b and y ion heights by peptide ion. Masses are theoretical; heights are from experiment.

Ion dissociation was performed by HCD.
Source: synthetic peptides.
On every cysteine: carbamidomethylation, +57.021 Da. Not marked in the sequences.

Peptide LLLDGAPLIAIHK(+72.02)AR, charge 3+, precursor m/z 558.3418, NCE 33
175.119|6% (y1)
227.175|55% (b2)
246.156|7% (y2)
292.169|5% (y4++)
340.259|1% (b3)
348.711|3% (y5++)
384.230|4% (y6++)
440.772|16% (y7++)
446.272|14% (y3)
455.286|1% (b4)
497.314|6% (y8++)
512.308|2% (b5)
545.840|100% (y9++)
581.359|6% (y10++)
583.331|47% (y4)
609.870|15% (y11++)
667.383|17% (y12++)
680.398|3% (b7)
696.415|34% (y5)
723.925|12% (y13++)
767.452|92% (y6)
780.467|1% (y14++)
793.482|1% (b8)
880.536|52% (y7)
993.620|17% (y8)
1090.673|90% (y9)
1090.687|90% (b11)
1161.710|1% (y10)
1218.732|5% (y11)
1333.759|5% (y12)

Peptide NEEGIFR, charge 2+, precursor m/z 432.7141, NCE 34
175.119|65% (y1)
244.093|18% (b2)
322.187|69% (y2)
373.135|4% (b3)
435.271|12% (y3)
492.293|100% (y4)
621.336|76% (y5)
750.378|13% (y6)

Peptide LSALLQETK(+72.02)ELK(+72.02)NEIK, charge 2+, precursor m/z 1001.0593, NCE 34
147.113|61% (y1)
201.123|18% (b2)
260.197|26% (y2)
272.160|100% (b3)
385.245|54% (b4)
503.282|43% (y4)
703.398|34% (y5)
816.483|38% (y6)
945.525|20% (y7)
1145.641|23% (y8)
1246.689|21% (y9)
1375.731|39% (y10)
1503.790|27% (y11)

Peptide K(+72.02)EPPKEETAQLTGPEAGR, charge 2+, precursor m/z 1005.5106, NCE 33
175.119|6% (y1)
232.140|2% (y2)
303.178|6% (y3)
330.166|7% (b2)
427.219|3% (b3)
529.273|3% (y5)
586.294|7% (y6)
687.342|10% (y7)
792.405|18% (y15++)
800.426|7% (y8)
840.931|100% (y16++)
928.485|5% (y9)
999.522|8% (y10)
1100.569|8% (y11)
1229.612|7% (y12)
1358.655|13% (y13)
1486.750|5% (y14)
1583.802|9% (y15)
1680.855|7% (y16)

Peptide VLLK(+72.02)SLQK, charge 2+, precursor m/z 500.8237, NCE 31
147.113|24% (y1)
213.160|60% (b2)
275.171|15% (y2)
326.244|4% (b3)
388.255|6% (y3)
394.747|25% (y6++)
451.289|5% (y7++)
475.287|30% (y4)
526.360|1% (b4)
613.392|1% (b5)
675.404|44% (y5)
726.476|1% (b6)
788.488|100% (y6)
901.572|24% (y7)

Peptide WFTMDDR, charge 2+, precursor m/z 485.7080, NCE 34
175.119|100% (y1)
290.146|79% (y2)
405.173|34% (y3)
536.213|17% (y4)
637.261|99% (y5)
784.329|57% (y6)

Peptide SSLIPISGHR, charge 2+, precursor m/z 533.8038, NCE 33
175.071|3% (b2)
175.119|6% (y1)
288.155|19% (b3)
312.178|1% (y2)
333.688|11% (y6++)
369.199|1% (y3)
390.230|1% (y7++)
401.239|2% (b4)
456.231|8% (y4)
569.315|4% (y5)
666.368|100% (y6)
755.430|4% (b8)
779.452|6% (y7)
892.536|1% (y8)

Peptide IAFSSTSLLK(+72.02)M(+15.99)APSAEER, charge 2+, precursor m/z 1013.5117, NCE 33
175.119|100% (y1)
185.128|27% (b2)
304.162|23% (y2)
332.197|8% (b3)
419.229|5% (b4)
433.204|12% (y3)
504.241|5% (y4)
591.273|5% (y5)
688.326|94% (y6)
694.341|3% (b7)
759.363|61% (y7)
807.425|5% (b8)
906.399|47% (y8)
1106.515|53% (y9)
1219.599|38% (y10)
1332.683|14% (y11)
1419.715|21% (y12)
1520.762|9% (y13)
1607.795|7% (y14)
1694.827|6% (y15)

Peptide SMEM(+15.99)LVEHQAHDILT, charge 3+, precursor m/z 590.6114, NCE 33
120.066|53% (y1)
219.080|59% (b2)
233.150|29% (y2)
348.122|36% (b3)
495.158|31% (b4)
581.796|17% (y10++)
655.287|17% (b11++)
712.800|100% (b12++)
769.342|19% (b13++)
1101.470|13% (b9)
1172.507|17% (b10)

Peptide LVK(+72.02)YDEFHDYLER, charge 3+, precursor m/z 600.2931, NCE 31
175.119|34% (y1)
213.160|33% (b2)
304.162|13% (y2)
413.276|11% (b3)
416.701|21% (y6++)
417.246|11% (y3)
490.235|13% (y7++)
554.757|20% (y8++)
576.339|1% (b4)
580.309|34% (y4)
612.270|28% (y9++)
691.366|2% (b5)
693.802|46% (y10++)
695.336|46% (y5)
793.860|100% (y11++)
832.395|42% (y6)
843.394|12% (y12++)
979.463|16% (y7)
1108.506|13% (y8)
1223.533|21% (y9)
1386.596|9% (y10)

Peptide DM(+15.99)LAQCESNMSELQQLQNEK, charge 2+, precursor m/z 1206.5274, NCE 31
147.113|17% (y1)
263.070|82% (b2)
276.155|7% (y2)
376.154|100% (b3)
390.198|52% (y3)
447.191|36% (b4)
518.257|53% (y4)
575.249|7% (b5)
631.341|57% (y5)
759.400|24% (y6)
887.458|42% (y7)
1000.542|14% (y8)
1129.585|13% (y9)
1216.617|30% (y10)
1347.657|13% (y11)
1461.700|16% (y12)
1548.732|17% (y13)
1677.775|13% (y14)
1894.798|10% (b16)
2022.857|2% (b17)